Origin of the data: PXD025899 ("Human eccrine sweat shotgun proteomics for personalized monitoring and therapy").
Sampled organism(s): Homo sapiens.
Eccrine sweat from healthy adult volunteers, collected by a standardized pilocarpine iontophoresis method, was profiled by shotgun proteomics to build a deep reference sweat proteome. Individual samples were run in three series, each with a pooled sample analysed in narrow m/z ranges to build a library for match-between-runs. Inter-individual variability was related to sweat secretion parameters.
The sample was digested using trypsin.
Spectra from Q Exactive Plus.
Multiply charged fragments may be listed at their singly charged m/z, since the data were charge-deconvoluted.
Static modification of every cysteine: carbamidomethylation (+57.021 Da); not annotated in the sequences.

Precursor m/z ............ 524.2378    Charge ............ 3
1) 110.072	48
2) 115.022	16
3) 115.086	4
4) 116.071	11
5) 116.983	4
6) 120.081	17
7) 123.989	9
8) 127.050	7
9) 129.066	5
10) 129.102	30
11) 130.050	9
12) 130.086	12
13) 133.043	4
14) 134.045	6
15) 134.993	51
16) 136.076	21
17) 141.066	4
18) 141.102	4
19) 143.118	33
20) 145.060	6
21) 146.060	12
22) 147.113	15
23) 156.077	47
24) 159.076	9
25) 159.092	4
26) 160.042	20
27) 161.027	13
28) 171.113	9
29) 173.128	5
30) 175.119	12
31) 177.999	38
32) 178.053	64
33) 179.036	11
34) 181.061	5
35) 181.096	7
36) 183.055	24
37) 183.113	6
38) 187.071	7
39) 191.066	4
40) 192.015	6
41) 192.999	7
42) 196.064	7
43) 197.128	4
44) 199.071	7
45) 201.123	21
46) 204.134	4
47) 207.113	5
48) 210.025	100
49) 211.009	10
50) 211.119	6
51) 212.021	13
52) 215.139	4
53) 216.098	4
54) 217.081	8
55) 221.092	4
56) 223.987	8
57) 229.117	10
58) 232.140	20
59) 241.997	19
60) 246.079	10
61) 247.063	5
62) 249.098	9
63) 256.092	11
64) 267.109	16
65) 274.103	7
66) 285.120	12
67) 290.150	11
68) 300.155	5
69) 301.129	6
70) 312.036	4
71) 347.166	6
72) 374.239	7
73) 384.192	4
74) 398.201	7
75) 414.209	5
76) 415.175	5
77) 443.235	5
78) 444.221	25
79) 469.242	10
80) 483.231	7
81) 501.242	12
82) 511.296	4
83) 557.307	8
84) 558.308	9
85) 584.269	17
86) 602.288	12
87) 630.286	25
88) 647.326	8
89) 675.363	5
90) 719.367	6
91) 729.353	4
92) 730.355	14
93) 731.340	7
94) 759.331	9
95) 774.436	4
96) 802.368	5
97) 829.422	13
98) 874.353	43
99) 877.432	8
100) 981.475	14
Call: AREGSEEDLDALEH (very strong)
Molecular formula: C63H99N19O28
Monoisotopic mass: 1569.6907 Da
Cleavages seen: 10 of 13
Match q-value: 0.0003
Source protein: Caspase-14 (CASP14, P31944)
Position in protein: 28-41
Organism: Homo sapiens
Order not fixed by the main ion series: A1-G4
Peak assignments:
imm. H: 110.07
y_1: 156.08
b_2-NH3: 211.12
int EGS-H2O: 256.09
y_2-H2O: 267.11
int EGS: 274.10
y_2: 285.12
int LDA: 300.16
y_3: 398.20
b_4: 414.21
y_4: 469.24
b_5-H2O: 483.23
b_5: 501.24
y_5: 584.27
a_6: 602.29
b_6: 630.29
b_7: 759.33
b_8: 874.35